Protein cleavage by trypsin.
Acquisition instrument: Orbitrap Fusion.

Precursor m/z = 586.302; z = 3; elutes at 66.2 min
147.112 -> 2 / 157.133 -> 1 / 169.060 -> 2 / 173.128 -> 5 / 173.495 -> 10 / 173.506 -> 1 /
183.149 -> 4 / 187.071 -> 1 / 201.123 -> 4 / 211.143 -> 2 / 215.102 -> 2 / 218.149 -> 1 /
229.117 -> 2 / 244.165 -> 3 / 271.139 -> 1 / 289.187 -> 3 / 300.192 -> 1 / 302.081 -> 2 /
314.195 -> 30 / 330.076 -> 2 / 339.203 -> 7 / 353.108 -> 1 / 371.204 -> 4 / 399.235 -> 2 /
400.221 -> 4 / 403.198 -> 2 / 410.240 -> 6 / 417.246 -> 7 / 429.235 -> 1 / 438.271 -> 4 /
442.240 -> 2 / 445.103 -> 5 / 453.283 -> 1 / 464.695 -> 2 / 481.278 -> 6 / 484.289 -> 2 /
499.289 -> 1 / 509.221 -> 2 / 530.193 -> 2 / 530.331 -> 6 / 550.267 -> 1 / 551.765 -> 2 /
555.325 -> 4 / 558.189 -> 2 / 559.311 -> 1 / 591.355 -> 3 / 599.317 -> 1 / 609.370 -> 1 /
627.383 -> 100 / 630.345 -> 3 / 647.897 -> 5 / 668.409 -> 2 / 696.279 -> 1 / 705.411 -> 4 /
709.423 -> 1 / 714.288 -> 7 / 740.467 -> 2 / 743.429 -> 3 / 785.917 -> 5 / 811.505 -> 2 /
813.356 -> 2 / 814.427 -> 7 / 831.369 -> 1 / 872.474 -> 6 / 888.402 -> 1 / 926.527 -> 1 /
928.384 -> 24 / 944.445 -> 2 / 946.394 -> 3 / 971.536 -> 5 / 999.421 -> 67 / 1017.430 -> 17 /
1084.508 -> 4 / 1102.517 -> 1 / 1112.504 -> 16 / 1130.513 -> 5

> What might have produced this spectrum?
EGC[+58.0055]DLRVDAIPIQAAK (prob. 99%)

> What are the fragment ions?
y1 147.112
b2-H2O 169.060
internal IP-CO 183.149
b2 187.071
y2-NH3 201.123
internal IP 211.143
internal VD 215.102
y2 218.149
internal DL 229.117
internal QAA 271.139
y3 289.187
y6 2+ 314.195
b3-H2O 330.076
internal PIQ 339.203
internal RVD 371.204
y4-H2O 399.235
y4-NH3 400.221
internal PIQA 410.240
y4 417.246
internal RVDA 442.240
b4-H2O 445.103
b8-H2O 2+ 464.695
internal PIQAA 481.278
internal DLRV 484.289
b9 2+ 509.221
y5 530.331
b5-H2O 558.189
y11 2+ 591.355
y6 627.383
y12 2+ 647.897
y13 2+ 705.411
b6-H2O 714.288
y7 740.467
y14 2+ 785.917
y8 811.505
b7-H2O 813.356
y15 2+ 814.427
b7 831.369
y9 926.527
b8-H2O 928.384
b8 946.394
b9-H2O 999.421
b9 1017.430
a10 1102.517
b10-H2O 1112.504
b10 1130.513

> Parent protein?
Nebulin isoform 3 (A0A481BBQ7), residues 2982 to 2997; number of other genes with the same peptide: 42.